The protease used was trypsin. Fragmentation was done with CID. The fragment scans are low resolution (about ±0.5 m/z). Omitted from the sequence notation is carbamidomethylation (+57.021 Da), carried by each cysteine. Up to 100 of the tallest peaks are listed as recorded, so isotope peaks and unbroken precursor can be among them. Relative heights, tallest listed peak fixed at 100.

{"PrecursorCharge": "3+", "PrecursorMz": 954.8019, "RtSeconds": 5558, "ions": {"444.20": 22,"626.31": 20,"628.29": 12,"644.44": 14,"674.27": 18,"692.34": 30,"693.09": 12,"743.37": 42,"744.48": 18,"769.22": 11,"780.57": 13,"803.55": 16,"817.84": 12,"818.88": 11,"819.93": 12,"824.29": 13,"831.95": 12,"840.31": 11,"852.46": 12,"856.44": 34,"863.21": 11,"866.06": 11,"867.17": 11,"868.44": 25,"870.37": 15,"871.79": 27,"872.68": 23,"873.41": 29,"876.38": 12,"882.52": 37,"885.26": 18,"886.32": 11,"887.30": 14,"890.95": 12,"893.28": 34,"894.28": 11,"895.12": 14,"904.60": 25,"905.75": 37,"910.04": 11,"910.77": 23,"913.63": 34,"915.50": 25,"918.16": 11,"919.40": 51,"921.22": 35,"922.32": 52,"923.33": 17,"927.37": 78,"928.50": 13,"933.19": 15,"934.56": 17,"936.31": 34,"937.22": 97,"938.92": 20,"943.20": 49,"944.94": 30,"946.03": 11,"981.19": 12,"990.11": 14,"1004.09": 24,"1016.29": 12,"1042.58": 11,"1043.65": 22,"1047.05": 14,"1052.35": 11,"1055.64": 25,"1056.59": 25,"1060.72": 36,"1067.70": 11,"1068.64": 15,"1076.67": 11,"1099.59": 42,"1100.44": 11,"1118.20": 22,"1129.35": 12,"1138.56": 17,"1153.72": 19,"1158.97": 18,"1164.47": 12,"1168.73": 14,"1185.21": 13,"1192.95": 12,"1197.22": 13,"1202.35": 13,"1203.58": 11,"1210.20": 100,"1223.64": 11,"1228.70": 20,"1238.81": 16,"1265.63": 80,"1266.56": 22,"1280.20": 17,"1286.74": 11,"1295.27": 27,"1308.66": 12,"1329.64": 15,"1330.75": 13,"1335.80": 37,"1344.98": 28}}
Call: WDHYLDLLQADYTEGDALDALGLVR - 99%
PTMs: none | Molecular formula: C129H192N32O42 | Calculated mass: 2861.3872 Da | Precursor mass error: -1.2 ppm | Share of listed intensity explained: 33% | Bond coverage: 13 of 24 | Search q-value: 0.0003 | Neutral mass: 2861.384 Da
Annotation: [(444.20, "y4"), (628.29, "y6"), (743.37, "y7"), (744.48, "y7 isotope"), (817.84, "b13(2+)"), (856.44, "y8"), (882.52, "b14(2+)"), (910.77, "b15(2+)"), (927.37, "y9"), (928.50, "y9 isotope"), (943.20, "b7"), (1004.09, "b17(2+)"), (1042.58, "y10"), (1056.59, "b8"), (1060.72, "b18(2+)"), (1099.59, "y11"), (1100.44, "y11 isotope"), (1118.20, "b19(2+)"), (1153.72, "b20(2+)"), (1210.20, "b21(2+)"), (1228.70, "y12"), (1295.27, "b23(2+)"), (1329.64, "y13"), (1330.75, "y13 isotope"), (1335.80, "b24-H2O(2+)")]